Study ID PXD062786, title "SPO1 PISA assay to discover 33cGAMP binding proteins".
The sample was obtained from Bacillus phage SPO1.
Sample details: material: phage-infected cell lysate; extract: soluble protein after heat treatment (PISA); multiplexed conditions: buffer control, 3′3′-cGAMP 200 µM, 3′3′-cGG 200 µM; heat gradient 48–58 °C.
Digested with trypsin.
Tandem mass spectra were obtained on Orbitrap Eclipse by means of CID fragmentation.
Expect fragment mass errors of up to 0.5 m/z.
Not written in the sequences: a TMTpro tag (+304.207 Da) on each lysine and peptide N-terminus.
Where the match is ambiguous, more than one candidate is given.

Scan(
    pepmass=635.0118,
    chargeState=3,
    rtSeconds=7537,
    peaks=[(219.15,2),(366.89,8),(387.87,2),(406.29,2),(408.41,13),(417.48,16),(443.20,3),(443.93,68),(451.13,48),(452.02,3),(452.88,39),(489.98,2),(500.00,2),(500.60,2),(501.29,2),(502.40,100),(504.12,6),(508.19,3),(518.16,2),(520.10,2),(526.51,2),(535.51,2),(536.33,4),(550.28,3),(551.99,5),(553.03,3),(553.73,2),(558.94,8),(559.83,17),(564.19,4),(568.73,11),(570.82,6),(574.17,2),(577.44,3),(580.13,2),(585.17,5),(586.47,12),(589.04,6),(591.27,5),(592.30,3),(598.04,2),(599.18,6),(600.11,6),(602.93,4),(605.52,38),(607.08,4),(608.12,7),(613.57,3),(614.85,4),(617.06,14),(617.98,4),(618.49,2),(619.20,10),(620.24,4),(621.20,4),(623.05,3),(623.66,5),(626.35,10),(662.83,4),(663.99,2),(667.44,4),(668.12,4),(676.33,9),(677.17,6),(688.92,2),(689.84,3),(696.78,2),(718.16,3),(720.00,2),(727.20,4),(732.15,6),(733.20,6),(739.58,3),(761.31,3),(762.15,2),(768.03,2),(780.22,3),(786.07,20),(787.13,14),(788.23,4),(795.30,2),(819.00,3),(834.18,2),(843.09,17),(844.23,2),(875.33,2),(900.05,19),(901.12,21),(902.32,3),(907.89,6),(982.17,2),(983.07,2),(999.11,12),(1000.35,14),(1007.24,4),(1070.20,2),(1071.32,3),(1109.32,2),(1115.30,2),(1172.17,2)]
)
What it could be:
- SAGVITAVNPHLGYEA (prob. 99%)
Elemental formula: C79[13C]7H136N20[15N]2O26
Observed mass: 1902.014 Da
Peptide ends: one end was not made by the enzyme
Peak assignments: [(451.13, "y8^2"), (452.88, "b7^2"), (502.40, "b8^2"), (520.10, "b3"), (535.51, "y10^2"), (551.99, "y5"), (586.47, "y11^2"), (619.20, "b4"), (620.24, "b4+i"), (676.33, "b11^2"), (732.15, "b5"), (786.07, "y7"), (843.09, "b14^2"), (900.05, "y8"), (999.11, "y9")]